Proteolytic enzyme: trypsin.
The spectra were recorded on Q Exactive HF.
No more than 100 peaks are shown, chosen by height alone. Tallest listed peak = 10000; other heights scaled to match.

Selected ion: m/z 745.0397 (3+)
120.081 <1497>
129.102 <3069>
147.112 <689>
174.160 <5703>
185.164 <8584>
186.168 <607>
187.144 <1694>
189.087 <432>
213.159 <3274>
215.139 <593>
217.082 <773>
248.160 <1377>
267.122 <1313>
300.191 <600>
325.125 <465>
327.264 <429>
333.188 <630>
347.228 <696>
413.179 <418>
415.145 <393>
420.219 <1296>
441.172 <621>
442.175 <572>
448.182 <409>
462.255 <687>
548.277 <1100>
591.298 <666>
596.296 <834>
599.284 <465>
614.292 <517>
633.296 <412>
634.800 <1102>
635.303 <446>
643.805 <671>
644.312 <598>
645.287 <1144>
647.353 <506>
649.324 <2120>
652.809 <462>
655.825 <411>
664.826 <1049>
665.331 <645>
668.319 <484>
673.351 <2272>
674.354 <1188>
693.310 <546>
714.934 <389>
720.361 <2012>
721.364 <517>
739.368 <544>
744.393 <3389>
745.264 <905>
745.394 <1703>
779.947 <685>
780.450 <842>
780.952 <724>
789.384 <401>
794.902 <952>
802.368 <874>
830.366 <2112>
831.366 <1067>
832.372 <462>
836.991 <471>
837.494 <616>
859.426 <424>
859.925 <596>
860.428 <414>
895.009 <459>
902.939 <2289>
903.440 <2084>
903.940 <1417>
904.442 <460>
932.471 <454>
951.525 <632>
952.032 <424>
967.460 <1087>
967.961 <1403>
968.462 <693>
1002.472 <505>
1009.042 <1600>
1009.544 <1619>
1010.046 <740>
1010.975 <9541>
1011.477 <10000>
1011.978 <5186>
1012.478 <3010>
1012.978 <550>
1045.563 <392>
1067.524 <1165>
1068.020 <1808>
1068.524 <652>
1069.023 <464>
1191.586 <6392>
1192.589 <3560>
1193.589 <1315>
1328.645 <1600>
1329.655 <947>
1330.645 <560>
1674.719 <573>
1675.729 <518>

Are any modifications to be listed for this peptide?
No modification to report.

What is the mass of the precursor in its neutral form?
2232.097 Da, found by subtracting 1.00728 from the m/z and multiplying the difference by 3.

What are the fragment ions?
mz,ion
1011.477,y17^2 iso1
1010.975,y17^2
185.164,a2
1191.586,y10
1011.978,y17^2 iso2
1192.589,y10 iso1
213.159,b2
129.102,y1-18
1012.478,y17^2 iso3
902.939,y15^2
903.440,y15^2 iso1
1068.020,y18^2 iso1
1328.645,y11
120.081,imm. F
903.940,y15^2 iso2
967.961,y16^2 iso1
248.160,y2
1193.589,y10 iso2
1067.524,y18^2
967.460,y16^2
664.826,y11^2
794.902,y13^2
1329.655,y11 iso1
596.296,y10^2
217.082,internal SE
347.228,y3
968.462,y16^2 iso2
147.112,y1
462.255,y4
591.298,y5
1068.524,y18^2 iso2
665.331,y11^2 iso1
186.168,a2 iso1
300.191,b3
859.925,y14^2 iso1
739.368,precursor-17^3
1069.023,y18^2 iso3
904.442,y15^2 iso3
189.087,internal SE-28
859.426,y14^2
860.428,y14^2 iso2
655.825,y11-18^2

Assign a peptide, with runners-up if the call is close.
VLSESEFLHPEFNIEDVTK
Confidence: almost certain
Other contenders: n/a

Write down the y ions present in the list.
y1, y2, y3, y4, y5, y10, y11, y13, y14, y15, y16, y17 and y18.

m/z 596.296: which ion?
Peak m/z 596.296 -> y10^2: the last 10 residues (PEFNIEDVTK), charge 2+.

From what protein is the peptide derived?
enoyl-[acyl-carrier-protein] reductase (MRF1, Q59TU5), residues 217 to 235.

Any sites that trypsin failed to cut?
The peptide contains none.